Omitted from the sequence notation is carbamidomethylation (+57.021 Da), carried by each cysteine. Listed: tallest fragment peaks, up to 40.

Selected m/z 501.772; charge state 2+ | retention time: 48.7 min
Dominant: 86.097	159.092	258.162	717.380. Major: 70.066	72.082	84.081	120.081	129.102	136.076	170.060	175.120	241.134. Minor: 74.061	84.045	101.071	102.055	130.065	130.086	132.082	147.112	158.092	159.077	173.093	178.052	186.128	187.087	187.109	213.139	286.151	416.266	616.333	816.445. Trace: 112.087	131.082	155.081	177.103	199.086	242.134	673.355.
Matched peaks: 175.120 y1, 616.333 y5, 717.380 y6, 816.445 y7, 286.151 b2, 158.092 y1-17, 72.082 immonium V, 86.097 immonium L/I, 101.071 immonium Q, 159.092 immonium W
Possible sequences:
  WVTAEQLR (prob. 0.99)
Chemical formula: C45H71N13O13 | Backbone bonds with an ion: 4 of 7 | From protein: phosphopyruvate hydratase (Tb10.70.4740, Q38BV6) | Measured neutral mass: 1001.529 Da

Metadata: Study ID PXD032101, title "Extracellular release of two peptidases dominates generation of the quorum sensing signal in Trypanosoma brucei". Organism of origin: Trypanosoma brucei. Sample details: material: culture supernatant (released proteins); medium: Creek's Minimal Medium without serum; time: stumpy form; extract: acetone-precipitated protein, in-gel trypsin digest. Proteins were proteolysed with trypsin. Data were collected on Q Exactive.